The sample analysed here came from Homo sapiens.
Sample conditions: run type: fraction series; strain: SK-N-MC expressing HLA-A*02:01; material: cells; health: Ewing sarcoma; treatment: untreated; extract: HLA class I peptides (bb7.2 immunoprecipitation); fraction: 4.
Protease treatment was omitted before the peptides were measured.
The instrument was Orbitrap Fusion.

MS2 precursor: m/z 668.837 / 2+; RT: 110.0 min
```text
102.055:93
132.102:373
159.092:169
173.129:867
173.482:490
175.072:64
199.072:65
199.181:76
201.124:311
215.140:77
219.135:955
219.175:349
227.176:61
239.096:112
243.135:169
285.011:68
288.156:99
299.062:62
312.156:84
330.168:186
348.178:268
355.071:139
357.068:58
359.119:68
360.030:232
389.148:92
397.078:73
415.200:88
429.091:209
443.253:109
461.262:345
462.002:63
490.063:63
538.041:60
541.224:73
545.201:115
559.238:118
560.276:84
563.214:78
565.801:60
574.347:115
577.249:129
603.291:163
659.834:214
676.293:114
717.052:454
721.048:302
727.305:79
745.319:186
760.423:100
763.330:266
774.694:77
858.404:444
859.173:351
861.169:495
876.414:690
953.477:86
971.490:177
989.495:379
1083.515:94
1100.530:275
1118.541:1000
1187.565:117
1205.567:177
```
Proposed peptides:
1) SLSSSDWILESI	99%
Formula: C59H93N13O22 | Source protein: Protein FAM89A (FAM89A, Q96GI7) | Location: 173-184 | Measured neutral mass: 1335.659 Da
Annotation: 102.055: immonium E | 132.102: y1 | 159.092: immonium W | 173.129: a2 | 175.072: int(SS) | 199.181: int(IL-28) | 201.124: b2 | 215.140: int(LE-28) | 219.135: y2 | 227.176: int(IL) | 243.135: int(LE) | 288.156: b3 | 330.168: y3-18 | 348.178: y3 | 389.148: int(SDW) | 415.200: int(DWI) | 443.253: y4-18 | 461.262: y4 | 559.238: b6-18 | 574.347: y5 | 577.249: b6 | 659.834: parent-18(2+) | 745.319: b7-18 | 760.423: y6 | 763.330: b7 | 858.404: b8-18 | 876.414: b8 | 971.490: b9-18 | 989.495: b9 | 1100.530: b10-18 | 1118.541: b10 | 1187.565: b11-18 | 1205.567: b11